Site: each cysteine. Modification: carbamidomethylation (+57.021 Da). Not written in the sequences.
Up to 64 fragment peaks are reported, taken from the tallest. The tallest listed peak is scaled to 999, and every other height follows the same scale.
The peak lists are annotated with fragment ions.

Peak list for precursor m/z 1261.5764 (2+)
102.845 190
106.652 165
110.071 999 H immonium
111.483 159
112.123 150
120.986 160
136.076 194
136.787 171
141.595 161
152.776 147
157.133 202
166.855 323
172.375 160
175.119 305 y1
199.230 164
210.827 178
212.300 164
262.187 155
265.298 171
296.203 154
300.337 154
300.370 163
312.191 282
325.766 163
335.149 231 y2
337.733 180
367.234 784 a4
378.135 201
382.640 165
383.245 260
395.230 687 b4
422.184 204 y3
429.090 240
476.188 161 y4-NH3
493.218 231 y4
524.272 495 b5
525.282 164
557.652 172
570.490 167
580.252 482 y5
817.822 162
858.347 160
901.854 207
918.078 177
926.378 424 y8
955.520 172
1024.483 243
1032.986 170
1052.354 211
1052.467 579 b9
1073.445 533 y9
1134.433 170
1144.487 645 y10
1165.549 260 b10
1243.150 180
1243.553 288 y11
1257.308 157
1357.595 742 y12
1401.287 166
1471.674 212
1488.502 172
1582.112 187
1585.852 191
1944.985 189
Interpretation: (-17.03)-QVAIEFDEHINVAFSCVSASCR [high, 99%]
Modified residues: cyclisation to pyroglutamate on the N-terminus
Precursor error: +0.7 ppm
Share of listed intensity explained: 48%
Bond coverage: 13 of 21
From protein: Fermitin family homolog 3 (FERMT3, Q86UX7)
Protein positions: 608-629
Species: Homo sapiens
Neutral mass: 2521.138 Da

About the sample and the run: The sample was taken from Homo sapiens. Conditions of this sample: clinical group: histologically normal; time: adult; material: platelets; extract: SDS-PAGE gel protein fractionation; method: gel fractionation, LTQ Orbitrap Velos; fraction: 30. Protease: trypsin. Fragment ions were generated by HCD.